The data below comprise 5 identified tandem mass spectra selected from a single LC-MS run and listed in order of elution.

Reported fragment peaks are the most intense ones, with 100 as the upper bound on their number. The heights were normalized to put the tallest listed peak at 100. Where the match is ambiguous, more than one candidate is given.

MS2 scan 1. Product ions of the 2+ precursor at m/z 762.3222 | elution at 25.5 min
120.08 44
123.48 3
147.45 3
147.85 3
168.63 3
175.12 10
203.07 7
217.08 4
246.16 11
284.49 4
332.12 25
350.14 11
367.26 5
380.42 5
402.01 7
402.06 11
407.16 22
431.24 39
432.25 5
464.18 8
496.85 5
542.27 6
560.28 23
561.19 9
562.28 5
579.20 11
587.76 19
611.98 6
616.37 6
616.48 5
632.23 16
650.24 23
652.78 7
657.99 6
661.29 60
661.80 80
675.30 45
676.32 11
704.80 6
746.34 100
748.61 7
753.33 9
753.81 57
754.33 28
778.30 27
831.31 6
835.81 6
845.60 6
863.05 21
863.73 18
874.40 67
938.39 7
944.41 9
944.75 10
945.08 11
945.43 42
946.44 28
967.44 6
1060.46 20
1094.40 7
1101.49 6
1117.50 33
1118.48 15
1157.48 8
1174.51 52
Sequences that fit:
  DSFGGDAQADEGQAR | 99%
Residues the ladder does not order: D1-S2, G12-Q13
Fragment ions: 175.12 is y1, 246.16 is y2, 431.24 is y4, 560.28 is y5, 675.30 is y6, 746.34 is y7, 874.40 is y8, 1060.46 is y10, 1174.51 is y12, 587.76 is y12^2+, 661.29 is y13^2+, 203.07 is b2, 350.14 is b3, 407.16 is b4, 464.18 is b5, 579.20 is b6, 650.24 is b7, 778.30 is b8, 542.27 is y5-H2O, 1157.48 is y12-NH3, 652.78 is y13-NH3^2+, 332.12 is b3-H2O, 561.19 is b6-H2O, 632.23 is b7-H2O, 753.81 is p-NH3^2+, 120.08 is Imm-F, 661.80 is y13^2+ iso1

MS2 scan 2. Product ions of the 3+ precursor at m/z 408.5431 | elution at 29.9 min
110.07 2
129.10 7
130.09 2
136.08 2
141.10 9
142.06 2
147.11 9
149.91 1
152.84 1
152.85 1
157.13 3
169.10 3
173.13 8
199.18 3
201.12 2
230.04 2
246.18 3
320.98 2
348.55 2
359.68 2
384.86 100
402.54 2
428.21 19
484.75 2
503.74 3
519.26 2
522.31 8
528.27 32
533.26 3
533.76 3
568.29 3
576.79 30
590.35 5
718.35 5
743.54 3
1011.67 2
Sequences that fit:
  APSIHGHDYVK | 99%
Residues the ladder does not order: G6-Y9
Fragment ions: 147.11 is y1, 246.18 is y2, 718.35 is y6, 359.68 is y6^2+, 428.21 is y7^2+, 484.75 is y8^2+, 528.27 is y9^2+, 576.79 is y10^2+, 384.86 is y10^3+, 169.10 is b2, 129.10 is y1-H2O, 130.09 is y1-NH3, 519.26 is y9-H2O^2+, 141.10 is a2, 173.13 is SI-CO internal, 201.12 is SI internal, 110.07 is Imm-H, 136.08 is Imm-Y

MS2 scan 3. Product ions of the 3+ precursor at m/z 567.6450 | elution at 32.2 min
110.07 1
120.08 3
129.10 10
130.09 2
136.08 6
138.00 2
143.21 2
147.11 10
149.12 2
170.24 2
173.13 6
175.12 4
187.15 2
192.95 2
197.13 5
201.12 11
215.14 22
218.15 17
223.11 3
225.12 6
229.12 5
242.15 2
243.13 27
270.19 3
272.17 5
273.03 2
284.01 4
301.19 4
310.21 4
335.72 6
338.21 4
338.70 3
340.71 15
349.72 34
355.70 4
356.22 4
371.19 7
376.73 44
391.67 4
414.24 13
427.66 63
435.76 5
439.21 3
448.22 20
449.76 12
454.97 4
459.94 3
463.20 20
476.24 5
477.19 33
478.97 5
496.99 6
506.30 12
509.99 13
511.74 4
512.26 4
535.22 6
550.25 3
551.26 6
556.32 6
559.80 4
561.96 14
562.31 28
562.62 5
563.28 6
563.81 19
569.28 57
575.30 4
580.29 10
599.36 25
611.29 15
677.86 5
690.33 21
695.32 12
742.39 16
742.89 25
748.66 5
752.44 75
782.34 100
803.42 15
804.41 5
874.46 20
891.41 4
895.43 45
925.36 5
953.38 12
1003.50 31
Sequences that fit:
  RLSNKVEAIDVEEAK | 99%
Residues the ladder does not order: R1-L2, S3-K5
Fragment ions: 147.11 is y1, 218.15 is y2, 476.24 is y4, 575.30 is y5, 690.33 is y6, 803.42 is y7, 874.46 is y8, 1003.50 is y9, 270.19 is b2, 599.36 is b5, 349.72 is b6^2+, 414.24 is b7^2+, 449.76 is b8^2+, 506.30 is b9^2+, 563.81 is b10^2+, 742.39 is b13^2+, 129.10 is y1-H2O, 130.09 is y1-NH3, 201.12 is y2-NH3, 340.71 is b6-H2O^2+, 742.89 is b13^2+ iso1

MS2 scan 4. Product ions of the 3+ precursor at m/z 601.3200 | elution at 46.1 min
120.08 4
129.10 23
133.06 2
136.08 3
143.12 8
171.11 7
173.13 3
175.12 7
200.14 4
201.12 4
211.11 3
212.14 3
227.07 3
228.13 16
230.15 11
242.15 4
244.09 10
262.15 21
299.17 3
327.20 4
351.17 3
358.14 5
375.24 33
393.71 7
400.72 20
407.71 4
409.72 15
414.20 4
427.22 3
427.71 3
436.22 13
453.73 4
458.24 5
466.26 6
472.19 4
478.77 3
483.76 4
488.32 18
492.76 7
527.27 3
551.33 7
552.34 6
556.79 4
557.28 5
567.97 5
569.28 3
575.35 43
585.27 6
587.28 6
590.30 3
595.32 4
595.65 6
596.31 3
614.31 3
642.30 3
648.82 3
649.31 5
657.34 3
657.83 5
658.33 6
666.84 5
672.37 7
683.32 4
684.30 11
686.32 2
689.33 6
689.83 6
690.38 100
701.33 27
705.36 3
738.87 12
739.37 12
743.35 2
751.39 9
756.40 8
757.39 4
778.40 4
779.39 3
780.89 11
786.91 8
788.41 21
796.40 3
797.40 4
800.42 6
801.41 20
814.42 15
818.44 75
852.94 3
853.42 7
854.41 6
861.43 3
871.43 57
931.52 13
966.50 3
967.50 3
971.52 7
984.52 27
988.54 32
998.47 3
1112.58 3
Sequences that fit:
  KTPMENIGLQDSLLSR | 99%
Residues the ladder does not order: K1-T2, E5-N6
Fragment ions: 175.12 is y1, 262.15 is y2, 375.24 is y3, 488.32 is y4, 575.35 is y5, 690.38 is y6, 818.44 is y7, 409.72 is y7^2+, 931.52 is y8, 466.26 is y8^2+, 988.54 is y9, 786.91 is y14^2+, 230.15 is b2, 327.20 is b3, 458.24 is b4, 701.33 is b6, 351.17 is b6^2+, 814.42 is b7, 407.71 is b7^2+, 871.43 is b8, 436.22 is b8^2+, 984.52 is b9, 492.76 is b9^2+, 1112.58 is b10, 556.79 is b10^2+, 614.31 is b11^2+, 657.83 is b12^2+, 672.37 is y6-H2O, 800.42 is y7-H2O, 801.41 is y7-NH3, 400.72 is y7-H2O^2+, 971.52 is y9-NH3, 212.14 is b2-H2O, 569.28 is b5-H2O, 683.32 is b6-H2O, 684.30 is b6-NH3, 796.40 is b7-H2O, 853.42 is b8-H2O, 854.41 is b8-NH3, 427.22 is b8-H2O^2+, 427.71 is b8-NH3^2+, 966.50 is b9-H2O, 967.50 is b9-NH3, 483.76 is b9-H2O^2+, 648.82 is b12-H2O^2+, 649.31 is b12-NH3^2+, 705.36 is b13-H2O^2+, 595.32 is p-H2O^3+, 143.12 is IG-CO internal, 171.11 is IG internal, 173.13 is SL-CO internal, 200.14 is NI-CO internal, 201.12 is SL internal, 228.13 is NI internal, 242.15 is LQ internal, 244.09 is EN internal, 299.17 is GLQ internal, 358.14 is PME internal, 414.20 is ENIG internal, 472.19 is PMEN internal, 585.27 is PMENI internal, 642.30 is PMENIG internal, 595.65 is p-H2O^3+ iso1, 658.33 is b12^2+ iso1

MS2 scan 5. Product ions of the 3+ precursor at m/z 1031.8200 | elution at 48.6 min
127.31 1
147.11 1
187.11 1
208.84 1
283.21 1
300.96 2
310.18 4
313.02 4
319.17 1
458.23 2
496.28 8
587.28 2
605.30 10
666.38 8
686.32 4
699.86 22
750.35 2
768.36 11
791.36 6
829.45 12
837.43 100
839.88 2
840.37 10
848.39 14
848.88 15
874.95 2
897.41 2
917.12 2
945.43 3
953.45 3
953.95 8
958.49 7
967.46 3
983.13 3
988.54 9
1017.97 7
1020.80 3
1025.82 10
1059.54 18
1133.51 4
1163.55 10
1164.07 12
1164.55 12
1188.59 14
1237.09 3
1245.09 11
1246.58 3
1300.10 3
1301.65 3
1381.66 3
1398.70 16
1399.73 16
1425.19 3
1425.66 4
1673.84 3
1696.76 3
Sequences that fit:
  FPSSSVYPTKDEENNPLETEYGLSVYK | 99%
Residues the ladder does not order: F1-P2, S4-V6, P8-N14, G22-L23, S24-V25
Fragment ions: 147.11 is y1, 310.18 is y2, 496.28 is y4, 666.38 is y6, 829.45 is y7, 958.49 is y8, 1059.54 is y9, 1188.59 is y10, 1301.65 is y11, 1398.70 is y12, 699.86 is y12^2+, 1163.55 is y20^2+, 1245.09 is y21^2+, 1381.66 is y24^2+, 1425.19 is y25^2+, 605.30 is b6, 768.36 is b7, 791.36 is b14^2+, 848.39 is b15^2+, 953.45 is b17^2+, 1017.97 is b18^2+, 587.28 is b6-H2O, 750.35 is b7-H2O, 1025.82 is p-H2O^3+, 458.23 is PSSSV internal

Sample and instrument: Origin (species): Homo sapiens. Fragmented by HCD.